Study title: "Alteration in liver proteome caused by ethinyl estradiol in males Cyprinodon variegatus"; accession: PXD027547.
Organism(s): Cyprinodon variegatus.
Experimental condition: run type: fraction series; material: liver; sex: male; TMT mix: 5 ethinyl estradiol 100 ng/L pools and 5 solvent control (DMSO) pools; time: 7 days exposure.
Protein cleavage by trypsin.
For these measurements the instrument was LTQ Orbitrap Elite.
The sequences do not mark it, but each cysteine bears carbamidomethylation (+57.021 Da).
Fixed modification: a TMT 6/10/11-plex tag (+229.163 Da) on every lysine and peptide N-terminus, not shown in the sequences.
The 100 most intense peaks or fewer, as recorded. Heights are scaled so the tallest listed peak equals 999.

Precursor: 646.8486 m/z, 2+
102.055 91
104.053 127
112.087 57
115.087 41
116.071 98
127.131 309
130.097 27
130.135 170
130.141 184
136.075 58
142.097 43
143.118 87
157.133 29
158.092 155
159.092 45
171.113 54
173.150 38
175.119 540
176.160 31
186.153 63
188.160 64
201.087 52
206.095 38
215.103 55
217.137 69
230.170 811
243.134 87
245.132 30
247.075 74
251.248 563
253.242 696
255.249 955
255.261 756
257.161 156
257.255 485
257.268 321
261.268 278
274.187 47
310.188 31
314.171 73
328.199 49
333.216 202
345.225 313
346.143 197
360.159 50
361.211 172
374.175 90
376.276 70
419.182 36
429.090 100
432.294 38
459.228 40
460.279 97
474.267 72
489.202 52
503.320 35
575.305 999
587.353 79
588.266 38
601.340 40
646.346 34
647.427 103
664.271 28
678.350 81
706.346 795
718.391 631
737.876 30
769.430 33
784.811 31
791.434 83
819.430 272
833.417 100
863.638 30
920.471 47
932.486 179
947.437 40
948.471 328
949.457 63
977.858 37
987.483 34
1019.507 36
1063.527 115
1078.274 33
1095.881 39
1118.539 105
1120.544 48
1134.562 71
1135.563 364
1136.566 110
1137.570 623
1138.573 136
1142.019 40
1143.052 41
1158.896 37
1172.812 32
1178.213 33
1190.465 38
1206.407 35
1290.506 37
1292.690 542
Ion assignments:
| m/z | ion |
|---|---|
| 175.119 | y1 +R |
| 274.187 | y2 +V |
| 345.225 | y3 +A |
| 474.267 | y4 +E |
| 587.353 | y5 +I |
| 718.391 | y6 +M |
| 833.417 | y7 +D |
| 932.486 | y8 +V |
| 361.211 | b1 +M |
| 460.279 | b2 +V |
| 575.305 | b3 +D |
| 706.346 | b4 +M |
| 819.430 | b5 +I |
| 948.471 | b6 +E |
| 1019.507 | b7 +A |
| 158.092 | y1-NH3 |
| 257.161 | y2-NH3 |
| 328.199 | y3-NH3 |
| 333.216 | a1 |
| 678.350 | a4 |
| 791.434 | a5 |
| 1292.690 | p |
| 314.171 | int. IEA |
| 346.143 | int. VDM |
| 360.159 | int. DMI |
| 374.175 | int. MIE |
| 459.228 | int. VDMI |
| 489.202 | int. DMIE |
| 102.055 | imm(E) |
| 104.053 | imm(M) |
| 112.087 | imm(R-NH3) |
| 230.170 | cleaved tag |
| 127.131 | reporter |
| 130.135 | reporter |
| 130.141 | reporter |
Putative peptide: MVDMIEAVR
Posterior probability: 99%
Lower-ranked matches: none
Mods: only the fixed ones
Formula: C52[13C]4H98N13[15N]O16S2
Theoretical neutral mass: 1291.6831 Da
Precursor mass error: -0.4 ppm
Explained intensity: 51%
Cleavages seen: 8 of 8
Residues whose order the peaks leave open: none